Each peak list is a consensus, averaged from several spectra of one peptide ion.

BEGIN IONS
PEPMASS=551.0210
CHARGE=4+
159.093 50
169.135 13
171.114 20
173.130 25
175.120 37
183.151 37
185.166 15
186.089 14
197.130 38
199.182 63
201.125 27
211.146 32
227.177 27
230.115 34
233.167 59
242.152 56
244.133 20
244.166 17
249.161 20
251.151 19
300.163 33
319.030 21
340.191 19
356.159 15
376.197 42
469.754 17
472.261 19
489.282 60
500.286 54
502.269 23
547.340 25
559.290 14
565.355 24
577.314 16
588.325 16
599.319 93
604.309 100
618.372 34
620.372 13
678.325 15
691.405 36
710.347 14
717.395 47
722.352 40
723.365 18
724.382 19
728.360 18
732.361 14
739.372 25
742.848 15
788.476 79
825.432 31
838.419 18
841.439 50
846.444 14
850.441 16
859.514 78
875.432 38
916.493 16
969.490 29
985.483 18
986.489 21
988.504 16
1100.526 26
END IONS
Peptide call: RSVESYKFN(deam)GWELDINSR (firm)
Calculated mass: 2200.0549 Da | Matched intensity: 25% | Source protein: Aerobic respiration control protein ArcA (arcA, P0A9Q1) | Species: Escherichia coli
Marked peaks: immonium W at 159.093 | y1 at 175.120 | y3 at 376.197 | b4 at 472.261 | y4 at 489.282 | b5 at 559.290 | y5 at 604.309 | b11^2 at 678.325 | y6 at 717.395 | b6 at 722.352 | b6+i at 723.365 | b12^2 at 742.848 | y7 at 846.444 | b7 at 850.441

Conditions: Species of origin: Escherichia coli. For these spectra the fragmentation method was HCD.